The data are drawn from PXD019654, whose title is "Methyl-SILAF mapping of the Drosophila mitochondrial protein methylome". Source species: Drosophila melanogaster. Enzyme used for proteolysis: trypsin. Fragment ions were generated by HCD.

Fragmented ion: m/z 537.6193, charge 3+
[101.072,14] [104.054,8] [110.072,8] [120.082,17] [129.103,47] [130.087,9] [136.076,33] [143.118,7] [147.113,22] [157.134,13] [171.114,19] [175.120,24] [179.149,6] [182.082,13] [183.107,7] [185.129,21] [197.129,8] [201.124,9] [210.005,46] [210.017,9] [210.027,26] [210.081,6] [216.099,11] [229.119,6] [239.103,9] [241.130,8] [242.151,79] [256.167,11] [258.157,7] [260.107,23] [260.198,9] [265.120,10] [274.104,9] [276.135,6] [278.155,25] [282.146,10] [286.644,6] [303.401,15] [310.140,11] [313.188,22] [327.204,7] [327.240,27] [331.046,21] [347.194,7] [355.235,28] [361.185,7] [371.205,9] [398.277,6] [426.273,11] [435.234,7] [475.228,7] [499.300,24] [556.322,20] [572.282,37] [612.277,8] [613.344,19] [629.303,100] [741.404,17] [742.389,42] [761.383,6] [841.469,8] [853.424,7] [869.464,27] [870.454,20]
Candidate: TRLQNQQIGPNGER (confidence 99%)
Chemical formula: C65H111N25O23; Precursor mass error: +4.7 ppm; Share of listed intensity explained: 35%; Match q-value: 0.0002; Protein: Mitochondrial glutamate carrier 2 (GC1, Q9VGF7); Location: 47-60; Organism: Drosophila melanogaster; Neutral mass: 1609.836 Da
Peaks accounted for: 101.072 is imm(Q); 175.120 is y1; 241.130 is b2-NH3; 258.157 is b2; 286.644 is y5²⁺; 361.185 is y3; 371.205 is b6²⁺; 435.234 is b7²⁺; 475.228 is y4; 499.300 is b4; 572.282 is y5; 612.277 is y6-NH3; 613.344 is b5; 629.303 is y6; 741.404 is b6; 742.389 is y7; 841.469 is a7; 853.424 is y8-NH3; 869.464 is b7; 870.454 is y8